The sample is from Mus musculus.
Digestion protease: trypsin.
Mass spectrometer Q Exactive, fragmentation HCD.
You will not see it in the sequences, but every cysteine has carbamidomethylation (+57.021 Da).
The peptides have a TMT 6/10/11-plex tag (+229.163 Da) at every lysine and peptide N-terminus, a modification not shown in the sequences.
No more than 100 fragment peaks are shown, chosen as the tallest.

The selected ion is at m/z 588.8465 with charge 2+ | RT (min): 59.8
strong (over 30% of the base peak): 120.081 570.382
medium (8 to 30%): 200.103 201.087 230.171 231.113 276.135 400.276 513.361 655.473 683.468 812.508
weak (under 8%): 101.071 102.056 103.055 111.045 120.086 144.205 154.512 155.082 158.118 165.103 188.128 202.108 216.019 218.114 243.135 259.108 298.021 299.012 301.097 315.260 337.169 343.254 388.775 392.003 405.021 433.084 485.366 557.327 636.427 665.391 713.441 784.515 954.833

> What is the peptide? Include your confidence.
LGLGLEFQA
Posterior probability: 0.99

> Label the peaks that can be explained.
y(2) 218.114, b(1) 343.254, b(2) 400.276, b(3) 513.361, b(4) 570.382, b(5) 683.468, b(6) 812.508, y(2)-H2O 200.103, y(2)-NH3 201.087, a(1) 315.260, a(3) 485.366, a(5) 655.473, a(6) 784.515, LE internal 243.135, FQ internal 276.135, imm Q 101.071, imm E 102.056, imm F 120.081, whole tag 230.171

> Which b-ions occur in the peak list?
b1, b2, b3, b4, b5 and b6.